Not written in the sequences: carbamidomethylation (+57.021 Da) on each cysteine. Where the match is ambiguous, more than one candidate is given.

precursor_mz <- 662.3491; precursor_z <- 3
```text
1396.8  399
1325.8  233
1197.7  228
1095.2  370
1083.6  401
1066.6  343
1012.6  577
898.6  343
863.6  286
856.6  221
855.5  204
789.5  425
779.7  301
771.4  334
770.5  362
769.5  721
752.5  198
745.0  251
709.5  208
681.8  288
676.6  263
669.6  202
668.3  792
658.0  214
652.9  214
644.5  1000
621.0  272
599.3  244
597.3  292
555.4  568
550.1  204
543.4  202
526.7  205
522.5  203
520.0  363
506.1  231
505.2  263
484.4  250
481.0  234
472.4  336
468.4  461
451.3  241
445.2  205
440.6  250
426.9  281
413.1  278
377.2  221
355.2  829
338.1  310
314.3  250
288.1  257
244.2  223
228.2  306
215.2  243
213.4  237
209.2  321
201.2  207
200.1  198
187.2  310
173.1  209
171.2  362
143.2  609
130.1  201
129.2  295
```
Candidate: VAGM[+15.9949]TLAELANETLSLHAK
Estimated confidence: 0.99
PTMs: oxidation on M4
Matched intensity: 43%
Cleavages seen: 13 of 18
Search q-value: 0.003
Neutral mass: 1984.025 Da
Order not fixed by the main ion series: V1-A2, M4-L6, H17-K19
Annotation: y3 at 355.2, y4 at 468.4, y5 at 555.4, y6 at 668.3, y7 at 769.5, y8 at 898.6, y9 at 1012.6, y10 at 1083.6, y11^2+ at 599.3, y12 at 1325.8, y13 at 1396.8, b2 at 171.2, b3 at 228.2, b8 at 789.5, y1-18 at 129.2, y2-17 at 201.2, y4-17 at 451.3, y7-17 at 752.5, a2 at 143.2, a3 or y2-18 at 200.1, y7 iso1 at 770.5

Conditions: The protease here was trypsin. Instrument: Orbitrap Fusion (fragmentation by HCD). MS2 resolution: low (0.5 m/z tolerance).